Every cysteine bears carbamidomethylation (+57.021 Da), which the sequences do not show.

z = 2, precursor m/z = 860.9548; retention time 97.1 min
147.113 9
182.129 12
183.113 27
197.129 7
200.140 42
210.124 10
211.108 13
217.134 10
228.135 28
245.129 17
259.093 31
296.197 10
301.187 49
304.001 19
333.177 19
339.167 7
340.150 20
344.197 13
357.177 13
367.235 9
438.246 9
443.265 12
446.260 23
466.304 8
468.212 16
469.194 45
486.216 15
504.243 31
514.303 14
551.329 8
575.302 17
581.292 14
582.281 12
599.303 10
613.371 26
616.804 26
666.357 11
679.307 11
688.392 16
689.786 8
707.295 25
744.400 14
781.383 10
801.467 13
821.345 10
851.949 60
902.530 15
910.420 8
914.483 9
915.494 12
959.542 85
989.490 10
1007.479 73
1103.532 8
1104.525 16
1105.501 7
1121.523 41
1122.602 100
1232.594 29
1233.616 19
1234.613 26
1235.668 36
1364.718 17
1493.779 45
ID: QVEELYGTLLELGEK (99%)
Modifications: none
Monoisotopic mass: 1719.8931 Da
Error: +1.1 ppm
Intensity explained: 53%
Cleavages seen: 12 of 14
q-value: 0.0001
Source protein: Spectrin alpha chain, non-erythrocytic 1 (sptan1, A0A8M9PQF2)
Residues: 1068-1082
Protein's organism: Danio rerio
Order not fixed by the main ion series: Q1-V2, G13-E14
Interpreted peaks:
147.113 9 y1
182.129 12 ?
183.113 27 ?
197.129 7 ?
200.140 42 a2
210.124 10 b2-H2O
211.108 13 b2-NH3
217.134 10 ?
228.135 28 b2
245.129 17 ?
259.093 31 int EE
296.197 10 ?
301.187 49 ?
304.001 19 ?
333.177 19 y3
339.167 7 b3-H2O
340.150 20 b3-NH3
344.197 13 ?
357.177 13 b3
367.235 9 ?
438.246 9 ?
443.265 12 ?
446.260 23 y4
466.304 8 ?
468.212 16 b4-H2O
469.194 45 b4-NH3
486.216 15 b4
504.243 31 ?
514.303 14 ?
551.329 8 ?
575.302 17 y5
581.292 14 b5-H2O
582.281 12 b5-NH3
599.303 10 b5
613.371 26 ?
616.804 26 ?
666.357 11 ?
679.307 11 ?
688.392 16 y6
689.786 8 ?
707.295 25 ?
744.400 14 ?
781.383 10 ?
801.467 13 y7
821.345 10 ?
851.949 60 p-H2O(2+)
902.530 15 y8
910.420 8 ?
914.483 9 ?
915.494 12 ?
959.542 85 y9
989.490 10 ?
1007.479 73 ?
1103.532 8 ?
1104.525 16 ?
1105.501 7 ?
1121.523 41 ?
1122.602 100 y10
1232.594 29 ?
1233.616 19 ?
1234.613 26 ?
1235.668 36 y11
1364.718 17 y12
1493.779 45 y13
Apparently also in the isolation window: FPVVAVMSTGNELLNPEDDLHPGK [z=3] - 245.13 = b2, 301.19 = y3, 344.20 = b3, 438.25 = y4, 443.27 = b4, 514.30 = b5, 551.33 = y5, 613.37 = b6, 666.36 = y6, 781.38 = y7, 910.42 = y8, 1007.48 = y9, 1121.52 = y10, 1232.59 = b12, 1234.61 = y11

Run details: The material is from Danio rerio. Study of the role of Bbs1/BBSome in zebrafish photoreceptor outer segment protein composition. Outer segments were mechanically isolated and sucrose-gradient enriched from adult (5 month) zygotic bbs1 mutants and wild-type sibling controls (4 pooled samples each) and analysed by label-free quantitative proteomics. Conditions of this sample: material: photoreceptor outer segments (retina); genotype: bbs1 knockout; time: adult, 5 months; extract: sucrose gradient enriched outer segments. For digestion, trypsin was used. Which instrument and fragmentation? Q Exactive HF and HCD.